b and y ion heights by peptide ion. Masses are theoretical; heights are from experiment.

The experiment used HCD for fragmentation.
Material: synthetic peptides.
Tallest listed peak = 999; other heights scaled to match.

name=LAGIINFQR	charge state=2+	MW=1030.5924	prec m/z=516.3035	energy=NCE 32
#	M/Z	I(rel)	ion
1	175.119	280	y1
2	185.128	529	b2
3	242.150	430	b3
4	303.178	40	y2
5	339.190	20	y5²⁺
6	355.234	100	b4
7	450.246	100	y3
8	459.761	30	y8²⁺
9	564.289	410	y4
10	677.373	929	y5
11	790.457	150	y6
12	847.478	999	y7
13	918.516	400	y8

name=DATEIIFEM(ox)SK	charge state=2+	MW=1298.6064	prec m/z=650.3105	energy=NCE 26
#	M/Z	I(rel)	ion
1	147.113	70	y1
2	187.071	150	b2
3	234.145	50	y2
4	288.119	190	b3
5	381.180	110	y3
6	417.162	430	b4
7	442.233	20	y7²⁺
8	510.223	190	y4
9	530.246	300	b5
10	557.278	80	y9²⁺
11	643.330	70	b6
12	657.291	709	y5
13	770.375	999	y6
14	790.398	20	b7
15	883.459	549	y7
16	919.441	10	b8
17	1012.502	240	y8
18	1113.550	80	y9

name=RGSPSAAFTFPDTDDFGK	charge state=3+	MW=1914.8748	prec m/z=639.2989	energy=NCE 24
#	M/Z	I(rel)	ion
1	147.113	60	y1
2	204.134	20	y2
3	278.646	30	b6²⁺
4	314.164	80	b7²⁺
5	351.203	50	y3
6	387.698	50	b8²⁺
7	438.222	200	b9²⁺
8	447.696	549	y8²⁺
9	466.230	60	y4
10	511.756	30	b10²⁺
11	521.230	160	y9²⁺
12	556.284	100	b6
13	627.321	330	b7
14	645.288	30	y11²⁺
15	682.304	90	y6
16	774.389	200	b8
17	797.331	90	y7
18	875.437	290	b9
19	894.384	999	y8
20	1022.505	200	b10
21	1041.452	140	y9
22	1142.500	110	y10

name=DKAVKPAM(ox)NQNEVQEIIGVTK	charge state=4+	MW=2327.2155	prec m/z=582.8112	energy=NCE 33
#	M/Z	I(rel)	ion
1	147.113	220	y1
2	244.129	170	b2
3	248.160	420	y2
4	271.668	40	b5²⁺
5	315.166	150	b3
6	347.229	100	y3
7	404.250	759	y4
8	414.235	470	b4
9	448.219	180	b12³⁺
10	486.253	100	b9²⁺
11	517.334	659	y5
12	542.330	190	b5
13	550.282	260	b10²⁺
14	607.303	539	b11²⁺
15	630.419	430	y6
16	671.825	999	b12²⁺
17	710.420	30	b7
18	721.359	180	b13²⁺
19	736.391	50	y13²⁺
20	759.461	719	y7
21	785.388	80	b14²⁺
22	809.909	40	y14²⁺
23	849.909	70	b15²⁺
24	857.455	70	b8
25	887.520	719	y8
26	906.451	30	b16²⁺
27	971.498	70	b9
28	986.588	80	y9

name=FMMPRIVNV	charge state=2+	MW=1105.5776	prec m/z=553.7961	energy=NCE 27
#	M/Z	I(rel)	ion
1	118.086	40	y1
2	232.129	120	y2
3	279.116	629	b2
4	331.198	10	y3
5	349.221	20	y6²⁺
6	410.157	50	b3
7	414.742	80	y7²⁺
8	480.262	10	y8²⁺
9	495.257	20	b8²⁺
10	600.383	20	y5
11	663.311	10	b5
12	697.436	999	y6
13	776.395	40	b6
14	828.476	909	y7
15	875.463	230	b7
16	959.516	140	y8
17	989.506	120	b8

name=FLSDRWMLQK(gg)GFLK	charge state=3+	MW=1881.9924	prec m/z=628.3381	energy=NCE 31
#	M/Z	I(rel)	ion
1	147.113	50	y1
2	260.197	30	y2
3	261.160	70	b2
4	407.265	10	y3
5	464.287	50	y4
6	706.425	50	y5
7	710.898	40	y10²⁺
8	738.874	20	b11²⁺
9	768.411	40	y11²⁺
10	805.399	20	b6
11	811.927	999	y12²⁺
12	834.483	40	y6
13	868.469	260	y13²⁺
14	936.440	40	b7
15	947.567	30	y7
16	1049.524	30	b8
17	1177.582	10	b9
18	1476.742	10	b11

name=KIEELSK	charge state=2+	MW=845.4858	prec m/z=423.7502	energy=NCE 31
#	M/Z	I(rel)	ion
1	147.113	544	y1
2	234.145	529	y2
3	242.186	73	b2
4	347.229	264	y3
5	371.229	88	b3
6	476.271	206	y4
7	500.271	73	b4
8	605.314	778	y5
9	613.356	73	b5
10	700.388	73	b6
11	718.398	999	y6

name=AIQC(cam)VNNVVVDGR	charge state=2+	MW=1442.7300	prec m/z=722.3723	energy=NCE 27
#	M/Z	I(rel)	ion
1	175.119	30	y1
2	185.128	290	b2
3	232.140	460	y2
4	313.187	370	b3
5	347.167	480	y3
6	446.236	549	y4
7	473.218	170	b4
8	545.304	709	y5
9	566.282	40	y10²⁺
10	572.286	90	b5
11	630.312	470	y11²⁺
12	644.373	210	y6
13	686.329	50	b6
14	686.854	40	y12²⁺
15	758.416	270	y7
16	800.372	40	b7
17	872.458	999	y8
18	899.440	120	b8
19	971.527	500	y9
20	998.509	50	b9
21	1097.577	30	b10
22	1131.557	889	y10
23	1259.616	230	y11

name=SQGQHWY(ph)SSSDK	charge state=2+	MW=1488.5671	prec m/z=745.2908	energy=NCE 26
#	M/Z	I(rel)	ion
1	147.113	300	y1
2	216.098	230	b2
3	262.140	220	y2
4	273.119	50	b3
5	401.178	70	b4
6	436.204	50	y4
7	523.236	190	y5
8	538.237	290	b5
9	545.206	200	y8²⁺
10	637.746	999	y10²⁺
11	672.238	50	b11²⁺
12	724.316	160	b6
13	766.266	290	y6
14	952.345	450	y7
15	967.346	180	b7
16	1089.404	609	y8
17	1228.442	60	b10
18	1274.484	220	y10
19	1343.469	350	b11

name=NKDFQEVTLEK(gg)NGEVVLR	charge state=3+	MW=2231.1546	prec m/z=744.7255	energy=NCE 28
#	M/Z	I(rel)	ion
1	175.119	180	y1
2	243.145	150	b2
3	288.203	200	y2
4	358.172	160	b3
5	381.674	40	b6²⁺
6	387.271	260	y3
7	431.209	30	b7²⁺
8	481.733	110	b8²⁺
9	486.340	260	y4
10	505.241	100	b4
11	514.796	290	y8²⁺
12	579.317	130	y9²⁺
13	615.382	140	y5
14	633.299	100	b5
15	635.859	170	y10²⁺
16	672.404	709	y6
17	686.383	250	y11²⁺
18	723.865	110	b11²⁺
19	735.917	90	y12²⁺
20	762.342	290	b6
21	780.886	60	b12²⁺
22	786.447	999	y7
23	800.439	80	y13²⁺
24	809.397	20	b13²⁺
25	861.410	310	b7
26	864.468	50	y14²⁺
27	873.918	20	b14²⁺
28	923.453	30	b15²⁺
29	938.002	70	y15²⁺
30	962.458	300	b8
31	995.516	200	y16²⁺
32	1028.585	400	y8
33	1059.563	30	y17²⁺
34	1075.542	190	b9
35	1157.627	360	y9
36	1204.584	190	b10
37	1270.711	130	y10
38	1371.759	160	y11
39	1470.828	30	y12